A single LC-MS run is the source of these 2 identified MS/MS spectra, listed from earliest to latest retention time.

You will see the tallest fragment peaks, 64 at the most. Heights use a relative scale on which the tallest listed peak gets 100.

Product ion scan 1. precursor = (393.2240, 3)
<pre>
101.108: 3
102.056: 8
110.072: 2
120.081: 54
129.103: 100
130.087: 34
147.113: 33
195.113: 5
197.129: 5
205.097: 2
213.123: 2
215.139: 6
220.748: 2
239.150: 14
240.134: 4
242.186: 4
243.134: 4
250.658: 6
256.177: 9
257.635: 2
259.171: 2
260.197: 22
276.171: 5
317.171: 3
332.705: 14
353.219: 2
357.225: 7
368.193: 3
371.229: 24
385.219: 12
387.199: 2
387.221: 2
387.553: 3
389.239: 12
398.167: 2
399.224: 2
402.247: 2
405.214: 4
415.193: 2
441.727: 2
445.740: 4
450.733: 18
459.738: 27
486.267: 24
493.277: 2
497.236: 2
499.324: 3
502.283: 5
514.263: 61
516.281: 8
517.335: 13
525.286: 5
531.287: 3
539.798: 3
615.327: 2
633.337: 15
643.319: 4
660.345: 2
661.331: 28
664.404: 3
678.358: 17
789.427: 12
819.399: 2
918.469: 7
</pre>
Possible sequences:
1. VREEFKELK - secure
Theoretical neutral mass: 1176.6503 Da; Explained intensity: 89%; Bond coverage: 8 of 8; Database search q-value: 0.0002; From protein: Prelamin-A/C (LMNA, P02545); Position in protein: 109-117; Species: Homo sapiens; Residues the ladder does not order: none
Explained peaks:
m/z 101.108: K immonium
m/z 102.056: E immonium
m/z 120.081: b2-NH3 2+
m/z 129.103: y1-H2O
m/z 130.087: y1-NH3
m/z 147.113: y1
m/z 215.139: internal EL-CO
m/z 239.150: b2-NH3
m/z 242.186: y2-H2O
m/z 243.134: internal EL
m/z 250.658: y4-NH3 2+
m/z 256.177: b2
m/z 257.635: b4 2+
m/z 259.171: y4 2+
m/z 260.197: y2
m/z 276.171: internal FK
m/z 332.705: y5 2+
m/z 357.225: a3
m/z 368.193: b3-NH3
m/z 371.229: y3-H2O
m/z 385.219: b3
m/z 387.221: precursor-H2O 3+
m/z 387.553: precursor-NH3 3+
m/z 389.239: y3
m/z 405.214: internal EFK
m/z 415.193: internal REE
m/z 450.733: b7-H2O 2+
m/z 459.738: b7 2+
m/z 486.267: a4
m/z 497.236: b4-NH3
m/z 499.324: y4-H2O
m/z 514.263: b4
m/z 516.281: b8 2+
m/z 517.335: y4
m/z 531.287: y8-NH3 2+
m/z 539.798: y8 2+
m/z 633.337: a5
m/z 643.319: b5-H2O
m/z 661.331: b5
m/z 664.404: y5
m/z 789.427: b6
m/z 918.469: b7

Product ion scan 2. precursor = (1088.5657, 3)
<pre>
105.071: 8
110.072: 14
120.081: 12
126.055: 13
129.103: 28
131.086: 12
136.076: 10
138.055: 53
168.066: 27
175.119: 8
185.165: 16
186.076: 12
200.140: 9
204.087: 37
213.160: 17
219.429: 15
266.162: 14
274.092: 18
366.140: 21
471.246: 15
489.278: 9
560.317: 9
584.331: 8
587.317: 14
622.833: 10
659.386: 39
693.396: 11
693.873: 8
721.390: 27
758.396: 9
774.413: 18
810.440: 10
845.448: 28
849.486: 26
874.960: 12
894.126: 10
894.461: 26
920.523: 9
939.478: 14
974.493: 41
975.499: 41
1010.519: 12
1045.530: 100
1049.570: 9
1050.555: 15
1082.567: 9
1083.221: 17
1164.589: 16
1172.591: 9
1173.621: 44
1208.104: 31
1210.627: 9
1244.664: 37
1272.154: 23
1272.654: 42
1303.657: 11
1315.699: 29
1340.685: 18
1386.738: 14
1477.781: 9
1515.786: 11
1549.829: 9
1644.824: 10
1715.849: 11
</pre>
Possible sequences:
1. VLEELHKAEDSLLAAEEAAAKAEADVASLNR - secure
Theoretical neutral mass: 3262.6681 Da; Explained intensity: 72%; Bond coverage: 24 of 30; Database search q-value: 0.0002; From protein: Isoform 6 of Tropomyosin alpha-1 chain (TPM1, P09493-6); Position in protein: 60-90; Species: Homo sapiens; Residues the ladder does not order: V1-L2, S11-L13, S28-N30
Explained peaks:
m/z 110.072: H immonium
m/z 175.119: y1
m/z 185.165: a2
m/z 200.140: internal KA
m/z 213.160: b2
m/z 266.162: internal HK
m/z 471.246: b4
m/z 489.278: y4
m/z 560.317: y5
m/z 584.331: b5
m/z 587.317: y11 2+
m/z 622.833: y12 2+
m/z 659.386: y6
m/z 693.396: a6
m/z 693.873: y14 2+
m/z 721.390: b6
m/z 758.396: y15 2+
m/z 774.413: y7
m/z 810.440: b15 2+
m/z 845.448: y8
m/z 849.486: b7
m/z 874.960: b16 2+
m/z 920.523: b8
m/z 939.478: b17 2+
m/z 974.493: y9
m/z 975.499: y9 M+1
m/z 1010.519: b19 2+
m/z 1045.530: y10
m/z 1049.570: b9
m/z 1050.555: y21 2+
m/z 1082.567: precursor-H2O 3+
m/z 1164.589: b10
m/z 1172.591: y23 2+
m/z 1173.621: y11
m/z 1208.104: y24 2+
m/z 1244.664: y12
m/z 1272.154: y25 2+
m/z 1272.654: y25 2+ M+1
m/z 1315.699: y13
m/z 1340.685: y26 2+
m/z 1386.738: y14
m/z 1477.781: b13
m/z 1515.786: y15
m/z 1644.824: y16
m/z 1715.849: y17

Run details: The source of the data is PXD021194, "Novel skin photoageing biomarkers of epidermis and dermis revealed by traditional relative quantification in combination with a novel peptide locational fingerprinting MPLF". Organism of origin: Homo sapiens. Proteolysis: trypsin. The instrument in this experiment was Q Exactive.